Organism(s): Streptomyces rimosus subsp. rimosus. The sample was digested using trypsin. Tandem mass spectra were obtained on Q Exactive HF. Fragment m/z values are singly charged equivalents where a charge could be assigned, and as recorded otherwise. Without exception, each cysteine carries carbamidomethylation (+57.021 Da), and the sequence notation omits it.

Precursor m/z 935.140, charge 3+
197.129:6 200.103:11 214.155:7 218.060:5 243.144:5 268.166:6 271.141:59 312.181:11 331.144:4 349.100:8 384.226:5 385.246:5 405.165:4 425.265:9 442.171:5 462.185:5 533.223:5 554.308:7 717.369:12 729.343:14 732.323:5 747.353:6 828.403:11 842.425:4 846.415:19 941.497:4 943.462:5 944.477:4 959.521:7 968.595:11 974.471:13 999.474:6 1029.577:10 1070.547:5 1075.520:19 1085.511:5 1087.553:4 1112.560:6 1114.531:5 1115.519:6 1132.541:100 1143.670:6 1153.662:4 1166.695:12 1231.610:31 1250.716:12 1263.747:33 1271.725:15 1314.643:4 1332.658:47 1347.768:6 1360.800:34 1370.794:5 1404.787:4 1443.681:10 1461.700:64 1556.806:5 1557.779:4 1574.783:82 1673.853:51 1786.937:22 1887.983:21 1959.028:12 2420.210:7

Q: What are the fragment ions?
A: 200.10 [internal-AQ]; 218.06 [internal-GC]; 243.14 [a3]; 271.14 [b3]; 312.18 [y2]; 331.14 [internal-IGC]; 349.10 [internal-GCM]; 384.23 [b4]; 385.25 [internal-ATLV]; 405.17 [internal-CML]; 425.27 [y3]; 462.19 [internal-IGCM]; 554.31 [y4]; 717.37 [y5]; 732.32 [b7]; 828.40 [y6-H2O]; 846.42 [y6]; 974.47 [y7]; 999.47 [b10-H2O]; 1075.52 [y8]; 1112.56 [b11-H2O]; 1114.53 [y9-H2O]; 1115.52 [y9-NH3]; 1132.54 [y9]; 1231.61 [y10]; 1314.64 [y11-H2O]; 1332.66 [y11]; 1443.68 [y12-H2O]; 1461.70 [y12]; 1574.78 [y13]; 1673.85 [y14]; 1786.94 [y15]; 1887.98 [y16]; 1959.03 [y17]; 2420.21 [y21]

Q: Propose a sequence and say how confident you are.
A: AAQIGCMLATLVIETVGTQEYELHR
Estimated probability: 99%
Lower-ranked matches: n/a